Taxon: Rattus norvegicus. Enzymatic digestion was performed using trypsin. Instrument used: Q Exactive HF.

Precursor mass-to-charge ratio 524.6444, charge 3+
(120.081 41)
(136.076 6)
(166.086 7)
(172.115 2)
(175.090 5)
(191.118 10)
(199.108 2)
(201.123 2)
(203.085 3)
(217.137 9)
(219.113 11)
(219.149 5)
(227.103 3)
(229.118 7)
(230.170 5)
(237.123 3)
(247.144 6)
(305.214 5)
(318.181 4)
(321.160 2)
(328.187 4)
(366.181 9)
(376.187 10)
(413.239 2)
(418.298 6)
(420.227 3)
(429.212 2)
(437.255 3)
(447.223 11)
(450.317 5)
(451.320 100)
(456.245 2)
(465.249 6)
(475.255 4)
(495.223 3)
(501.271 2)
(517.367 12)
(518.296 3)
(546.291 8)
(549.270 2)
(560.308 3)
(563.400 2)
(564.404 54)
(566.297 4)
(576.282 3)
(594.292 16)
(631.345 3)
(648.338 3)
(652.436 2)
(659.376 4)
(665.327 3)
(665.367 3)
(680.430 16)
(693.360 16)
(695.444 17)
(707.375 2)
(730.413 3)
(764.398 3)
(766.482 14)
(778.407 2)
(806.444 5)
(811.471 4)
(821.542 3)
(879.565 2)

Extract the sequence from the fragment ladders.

For precursor m/z 524.6444 and charge 3+: neutral mass 1570.911 Da.

y ladder, starting at 19.018 for water plus a proton, read from the C-terminus:
y1 451.320: +432.302 = K(+304.21)
y2 564.404: +113.084 = L/I
y3 695.444: +131.040 = M
y4 766.482: +71.038 = A
y5 879.565: +113.083 = L/I
Intact peptide (MH+) less the final y ion: 692.35 = a gap that this step does not resolve

b series, read from the N-terminus, beginning at a proton (1.007):
b2 219.113: +218.106 = possibly A + F (order not shown)
b3 366.181: +147.068 = F
b4 465.249: +99.068 = V
b5 594.292: +129.043 = E
b6 693.360: +99.068 = V
b7 806.444: +113.084 = L/I

Sequence with mass gaps: [gap 218.106]FVEVLAMLK[TMTpro]. I and L are not distinguished.

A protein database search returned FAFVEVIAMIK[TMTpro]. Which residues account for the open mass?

218.106 Da is FA, whose residues add up to 218.106.
Its calculated mass is 1570.912 Da, and the precursor gives 1570.911.

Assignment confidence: 0.99
Assignments: 120.081 immonium F, 175.090 internal AM-CO, 191.118 a2, 201.123 internal VE-CO, 203.085 internal AM, 219.113 b2, 219.149 internal FV-CO, 229.118 internal VE, 247.144 internal FV, 305.214 tag ion, 318.181 internal AFV, 328.187 internal VEV, 366.181 b3, 376.187 internal FVE, 413.239 internal EVIA, 437.255 a4, 447.223 internal AFVE, 451.320 y1, 465.249 b4, 475.255 internal FVEV, 564.404 y2, 566.297 a5, 576.282 b5-H2O, 594.292 b5, 665.367 a6, 693.360 b6, 695.444 y3, 766.482 y4, 806.444 b7, 879.565 y5